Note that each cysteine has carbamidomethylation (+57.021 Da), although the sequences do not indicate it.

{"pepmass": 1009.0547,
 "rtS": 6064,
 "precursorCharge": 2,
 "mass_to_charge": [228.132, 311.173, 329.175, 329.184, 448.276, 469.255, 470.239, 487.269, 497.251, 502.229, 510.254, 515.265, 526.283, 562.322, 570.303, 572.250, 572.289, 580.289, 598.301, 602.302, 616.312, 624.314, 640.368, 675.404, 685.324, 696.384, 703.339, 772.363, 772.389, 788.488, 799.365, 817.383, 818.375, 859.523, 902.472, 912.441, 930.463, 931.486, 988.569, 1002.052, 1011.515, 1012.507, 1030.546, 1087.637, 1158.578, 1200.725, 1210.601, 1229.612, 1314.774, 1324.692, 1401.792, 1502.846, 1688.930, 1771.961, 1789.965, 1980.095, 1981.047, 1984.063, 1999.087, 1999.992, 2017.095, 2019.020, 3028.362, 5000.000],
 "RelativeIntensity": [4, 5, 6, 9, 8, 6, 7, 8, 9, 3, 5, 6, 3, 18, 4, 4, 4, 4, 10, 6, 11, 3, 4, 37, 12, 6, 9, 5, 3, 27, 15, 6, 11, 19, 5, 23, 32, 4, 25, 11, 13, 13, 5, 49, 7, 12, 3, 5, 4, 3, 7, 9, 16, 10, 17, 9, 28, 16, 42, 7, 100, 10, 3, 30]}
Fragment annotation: 228.132: b2, 311.173: b3-H2O, 329.184: b3, 448.276: y4, 487.269: a4, 497.251: b4-H2O, 515.265: b4, 562.322: y5, 598.301: b5-H2O, 616.312: b5, 675.404: y6, 685.324: b6-H2O, 703.339: b6, 788.488: y7, 799.365: b7-H2O, 817.383: b7, 859.523: y8, 902.472: a8, 930.463: b8, 988.569: y9, 1011.515: b9-H2O, 1012.507: b9-NH3, 1087.637: y10, 1158.578: b10, 1200.725: y11, 1229.612: b11, 1314.774: y12, 1324.692: b12-H2O, 1401.792: y13, 1502.846: y14, 1688.930: y15, 1771.961: y16-H2O, 1789.965: y16, 2017.095: precursor
Peptide matches:
1. INTWTSNIVEAILNSLTK (prob. 99%)
Elemental formula: C90H149N23O29
Calculated monoisotopic mass: 2016.0892 Da
Cleavages seen: 13 of 17
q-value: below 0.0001
Precursor neutral mass: 2016.095 Da
Order not fixed by the main ion series: I1-N2, S15-K18

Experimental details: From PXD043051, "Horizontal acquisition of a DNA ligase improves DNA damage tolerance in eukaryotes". Taxon: Adineta vaga. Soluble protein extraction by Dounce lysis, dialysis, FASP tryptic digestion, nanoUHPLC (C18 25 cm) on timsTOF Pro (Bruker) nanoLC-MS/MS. The sample: material: whole animal soluble protein extract. Digestion: trypsin. The spectra were recorded on timsTOF Pro.